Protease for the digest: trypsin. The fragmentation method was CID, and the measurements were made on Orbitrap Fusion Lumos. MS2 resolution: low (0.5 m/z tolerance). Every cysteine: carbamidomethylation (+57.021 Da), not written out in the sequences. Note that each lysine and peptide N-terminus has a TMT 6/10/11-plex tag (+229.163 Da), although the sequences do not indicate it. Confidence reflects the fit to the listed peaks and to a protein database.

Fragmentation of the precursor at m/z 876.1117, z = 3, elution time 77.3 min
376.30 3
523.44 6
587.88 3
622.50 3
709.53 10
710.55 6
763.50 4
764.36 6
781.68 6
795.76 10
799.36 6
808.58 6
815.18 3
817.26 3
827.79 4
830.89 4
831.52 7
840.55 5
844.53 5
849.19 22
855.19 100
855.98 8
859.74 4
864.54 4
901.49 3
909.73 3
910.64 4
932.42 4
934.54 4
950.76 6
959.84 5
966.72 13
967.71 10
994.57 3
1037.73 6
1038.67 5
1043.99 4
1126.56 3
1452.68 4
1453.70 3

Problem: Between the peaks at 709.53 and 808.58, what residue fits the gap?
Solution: The residue mass of valine (V) is 99.07, which matches the gap of 99.05.

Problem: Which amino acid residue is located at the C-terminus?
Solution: Lysine [K].

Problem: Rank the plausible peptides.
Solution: GSSSSEGLGAQM(+15.99)DHAGTVSVFK 99%

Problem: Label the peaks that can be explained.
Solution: y1 = 376.30 | y2 = 523.44 | y9++ = 587.88 | y3 = 622.50 | y4 = 709.53 | y4 isotope = 710.55 | b6 = 764.36 | b14++ = 795.76 | y5 = 808.58 | b15++ = 830.89 | y6 = 909.73 | b8 = 934.54 | y7 = 966.72 | y7 isotope = 967.71 | y8 = 1037.73 | y8 isotope = 1038.67 | b13 = 1452.68 | b13 isotope = 1453.70

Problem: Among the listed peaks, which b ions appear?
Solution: b6, b8, b13, b14 and b15.

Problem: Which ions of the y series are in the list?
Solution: y1, y2, y3, y4, y5, y6, y7, y8 and y9.

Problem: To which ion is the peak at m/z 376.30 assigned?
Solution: m/z 376.30 is assigned as y1, that is, the last residue (K), charge 1+.

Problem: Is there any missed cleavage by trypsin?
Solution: None were missed.